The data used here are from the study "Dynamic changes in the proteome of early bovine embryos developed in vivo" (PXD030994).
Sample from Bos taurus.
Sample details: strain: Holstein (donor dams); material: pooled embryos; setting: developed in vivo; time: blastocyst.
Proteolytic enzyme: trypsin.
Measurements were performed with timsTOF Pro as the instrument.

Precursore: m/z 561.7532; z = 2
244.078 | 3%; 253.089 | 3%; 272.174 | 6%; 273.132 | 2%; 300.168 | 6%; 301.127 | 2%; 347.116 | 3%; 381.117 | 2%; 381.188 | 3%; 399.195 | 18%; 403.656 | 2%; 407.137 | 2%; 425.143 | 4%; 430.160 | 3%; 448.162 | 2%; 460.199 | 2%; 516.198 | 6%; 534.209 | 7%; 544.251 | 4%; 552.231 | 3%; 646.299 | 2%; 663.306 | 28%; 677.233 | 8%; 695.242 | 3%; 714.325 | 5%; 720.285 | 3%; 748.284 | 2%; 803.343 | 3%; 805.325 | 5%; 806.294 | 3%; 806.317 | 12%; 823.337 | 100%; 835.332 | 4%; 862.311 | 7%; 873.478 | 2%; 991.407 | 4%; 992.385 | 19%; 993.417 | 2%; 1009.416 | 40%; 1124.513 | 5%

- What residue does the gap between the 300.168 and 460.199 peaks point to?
  The observed gap, 160.031, agrees with the residue mass of cysteine (C) with carbamidomethylation, 160.031.

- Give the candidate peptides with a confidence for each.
  1. LWC(cam)TYHDK 0.99

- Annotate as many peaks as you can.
  a2 at 272.174, internal YH-CO at 273.132, b2 at 300.168, internal YH at 301.127, internal WC(cam) at 347.116, y3-H2O at 381.188, y3 at 399.195, y6-NH3++ at 403.656, internal WC(cam)T at 448.162, b3 at 460.199, y4-H2O at 544.251, y5 at 663.306, y6-H2O at 805.325, y6-NH3 at 806.317, y6 at 823.337, y7-H2O at 991.407, y7-NH3 at 992.385, y7 at 1009.416

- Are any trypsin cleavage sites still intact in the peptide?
  No site was missed.

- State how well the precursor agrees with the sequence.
  theoretical_mz=561.7555; error=-4.1 ppm.